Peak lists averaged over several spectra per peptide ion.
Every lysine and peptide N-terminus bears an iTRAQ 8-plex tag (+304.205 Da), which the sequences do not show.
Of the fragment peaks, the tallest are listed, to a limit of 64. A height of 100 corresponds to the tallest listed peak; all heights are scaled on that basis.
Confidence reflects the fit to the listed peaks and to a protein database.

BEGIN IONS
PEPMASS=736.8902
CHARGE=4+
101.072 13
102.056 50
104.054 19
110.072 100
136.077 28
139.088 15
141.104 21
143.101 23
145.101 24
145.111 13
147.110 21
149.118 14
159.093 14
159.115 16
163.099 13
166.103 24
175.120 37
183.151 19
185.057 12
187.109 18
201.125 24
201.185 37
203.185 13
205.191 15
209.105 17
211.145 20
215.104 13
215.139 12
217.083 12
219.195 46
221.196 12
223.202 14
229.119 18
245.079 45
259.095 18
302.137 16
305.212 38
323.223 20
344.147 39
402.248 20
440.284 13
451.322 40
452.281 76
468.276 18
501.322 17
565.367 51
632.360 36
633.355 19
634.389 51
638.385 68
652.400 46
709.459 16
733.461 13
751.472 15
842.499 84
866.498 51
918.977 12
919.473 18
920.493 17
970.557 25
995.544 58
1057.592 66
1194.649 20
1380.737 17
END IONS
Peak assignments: 175.120 [y_1+ +R], 402.248 [y_3+ +LN], 501.322 [y_4+ +V], 632.360 [y_5+ +M], 842.499 [y_7+ +PI], 970.557 [y_8+ +Q], 1057.592 [y_9+ +S], 1194.649 [y_10+ +H], 633.355 [y_11++ +A], 1380.737 [y_12+ +D], 918.977 [y_16++], 452.281 [b_1+ +F], 565.367 [b_2+ +L], 652.400 [b_3+ +S], 751.472 [b_4+ +V], 866.498 [b_5+ +D], 995.544 [b_6+ +E], 634.389 [b_3-H2O+], 733.461 [b_4-H2O+], 159.115 [int. SV-CO], 183.151 [int. PI-CO], 187.109 [int. SV], 201.125 [int. LS], 209.105 [int. AH], 211.145 [int. PI], 215.104 [int. VD], 217.083 [int. DE-CO], 229.119 [int. ID], 245.079 [int. DE], 302.137 [int. SVD], 344.147 [int. VDE], 101.072 [immonium Q], 102.056 [immonium E], 104.054 [immonium M], 110.072 [immonium H], 305.212 [whole tag], 919.473 [y_16++ 13C]
Proposed peptides:
  FLSVDEIDDIIDAHSQPIMVLNR [confident, 99%]
Modifications: only the fixed ones; Monoisotopic mass: 2943.5319 Da; Bonds covered: 17 of 22

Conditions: Organism of origin: Escherichia coli. Dissociation method: HCD.